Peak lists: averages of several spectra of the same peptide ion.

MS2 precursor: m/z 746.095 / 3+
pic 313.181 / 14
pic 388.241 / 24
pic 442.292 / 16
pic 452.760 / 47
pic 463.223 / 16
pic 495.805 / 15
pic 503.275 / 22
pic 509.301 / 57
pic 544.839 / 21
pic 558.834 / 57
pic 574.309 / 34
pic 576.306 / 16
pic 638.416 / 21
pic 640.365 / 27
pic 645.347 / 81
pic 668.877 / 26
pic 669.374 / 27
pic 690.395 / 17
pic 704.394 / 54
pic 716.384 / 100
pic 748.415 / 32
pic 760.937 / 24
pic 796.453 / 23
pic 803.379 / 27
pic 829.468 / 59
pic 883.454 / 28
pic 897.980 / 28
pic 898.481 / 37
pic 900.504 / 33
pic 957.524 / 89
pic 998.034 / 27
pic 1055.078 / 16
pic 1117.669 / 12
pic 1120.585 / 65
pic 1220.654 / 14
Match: KITVPVHELVYGALAAADLQK (firm)
Stretches of unproven order: K1-I2, T3-V4, P5-V6, H7-E8, D18-K21
Annotated peaks:
503.275	y4
574.309	y5
645.347	y6
716.384	y7
829.468	y8
900.504	y9
957.524	y10
1120.585	y11
897.980	y17^2
998.034	y19^2
442.292	b4
638.416	b6
452.760	b8^2
509.301	b9^2
558.834	b10^2
640.365	b11^2
668.877	b12^2
704.394	b13^2
760.937	b14^2
796.453	b15^2
313.181	int GALA
463.223	int PVHE
576.306	int PVHEL
669.374	b12^2 iso1
898.481	y17^2 iso1

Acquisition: Biological source: Zea mays. Fragmentation | CID.